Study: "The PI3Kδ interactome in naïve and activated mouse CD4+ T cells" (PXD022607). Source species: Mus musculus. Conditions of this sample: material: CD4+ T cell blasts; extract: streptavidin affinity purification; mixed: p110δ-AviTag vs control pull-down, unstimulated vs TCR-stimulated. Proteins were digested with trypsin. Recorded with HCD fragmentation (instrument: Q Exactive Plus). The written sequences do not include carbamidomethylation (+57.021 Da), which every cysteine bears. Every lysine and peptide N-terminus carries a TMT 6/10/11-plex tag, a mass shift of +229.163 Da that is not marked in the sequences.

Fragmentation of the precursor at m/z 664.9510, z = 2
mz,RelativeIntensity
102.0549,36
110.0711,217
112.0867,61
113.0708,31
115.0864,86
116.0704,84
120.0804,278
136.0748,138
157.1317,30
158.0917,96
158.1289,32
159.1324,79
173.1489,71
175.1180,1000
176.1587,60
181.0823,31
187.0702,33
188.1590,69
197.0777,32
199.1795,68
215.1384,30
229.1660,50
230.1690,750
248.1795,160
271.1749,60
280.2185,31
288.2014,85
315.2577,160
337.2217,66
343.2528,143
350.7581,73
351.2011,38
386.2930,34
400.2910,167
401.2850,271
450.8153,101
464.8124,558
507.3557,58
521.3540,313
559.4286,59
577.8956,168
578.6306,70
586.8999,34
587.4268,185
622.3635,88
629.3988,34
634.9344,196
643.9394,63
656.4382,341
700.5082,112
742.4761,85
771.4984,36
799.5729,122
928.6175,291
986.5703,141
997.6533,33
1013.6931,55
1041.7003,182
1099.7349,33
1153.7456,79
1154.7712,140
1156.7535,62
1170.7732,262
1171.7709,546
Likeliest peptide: KLVELLR
Confidence in the match: 0.98
Mods: only the fixed ones
Elemental formula: C56[13C]8H115N13[15N]2O14
Calculated monoisotopic mass: 1327.8957 Da
Precursor error: -6.2 ppm
Share of listed intensity explained: 53%
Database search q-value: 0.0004
Observed mass: 1327.887 Da
Stretches of unproven order: none
Peak annotations:
- 175.1180: y1
- 288.2014: y2
- 401.2850: y3
- 629.3988: y5
- 742.4761: y6
- 587.4268: b1
- 700.5082: b2
- 799.5729: b3
- 928.6175: b4
- 464.8124: b4^2
- 1041.7003: b5
- 521.3540: b5^2
- 577.8956: b6^2
- 158.0917: y1-NH3
- 271.1749: y2-NH3
- 559.4286: a1
- 656.4382: precursor-NH3^2
- 102.0549: immonium E
- 112.0867: immonium R-NH3
- 230.1690: whole tag